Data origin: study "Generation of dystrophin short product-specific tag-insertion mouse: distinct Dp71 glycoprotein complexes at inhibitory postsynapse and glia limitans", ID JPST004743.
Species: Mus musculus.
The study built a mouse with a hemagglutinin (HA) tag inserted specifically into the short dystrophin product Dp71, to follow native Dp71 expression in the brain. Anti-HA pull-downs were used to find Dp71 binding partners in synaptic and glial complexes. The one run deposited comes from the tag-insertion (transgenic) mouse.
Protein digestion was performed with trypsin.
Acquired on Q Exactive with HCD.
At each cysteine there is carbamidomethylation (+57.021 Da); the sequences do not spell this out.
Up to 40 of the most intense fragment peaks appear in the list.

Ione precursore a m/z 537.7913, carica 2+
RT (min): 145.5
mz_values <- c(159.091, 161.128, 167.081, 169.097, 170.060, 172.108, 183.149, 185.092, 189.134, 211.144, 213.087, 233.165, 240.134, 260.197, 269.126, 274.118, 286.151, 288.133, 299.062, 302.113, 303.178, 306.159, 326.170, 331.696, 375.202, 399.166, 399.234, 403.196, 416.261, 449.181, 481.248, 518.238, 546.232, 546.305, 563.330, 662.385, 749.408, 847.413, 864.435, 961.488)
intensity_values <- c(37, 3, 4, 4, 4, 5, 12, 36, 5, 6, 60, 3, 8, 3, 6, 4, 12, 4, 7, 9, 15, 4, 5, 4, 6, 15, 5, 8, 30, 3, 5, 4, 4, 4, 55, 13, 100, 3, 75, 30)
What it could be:
1. IPDWFLNR(+14.02) | 0.90
Modified residues: methylation on R8
Molecular formula: C52H75N13O12
Calculated monoisotopic mass: 1073.5658 Da
Error: +2.1 ppm
Share of listed intensity explained: 87%
Backbone bonds with an ion: 7 of 7
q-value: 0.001
Observed mass: 1073.568 Da
Matched peaks: 189.134 (y1); 303.178 (y2); 416.261 (y3); 563.330 (y4); 749.408 (y5); 864.435 (y6); 961.488 (y7); 481.248 (y7^2); 211.144 (b2); 326.170 (b3); 172.108 (y1-NH3); 286.151 (y2-NH3); 399.234 (y3-NH3); 546.305 (y4-NH3); 847.413 (y6-NH3); 183.149 (a2); 185.092 (PD-CO internal); 213.087 (PD internal); 274.118 (DW-CO internal); 302.113 (DW internal); 375.202 (FLN internal); 399.166 (PDW internal); 449.181 (DWF internal); 546.232 (PDWF internal); 159.091 (imm. W)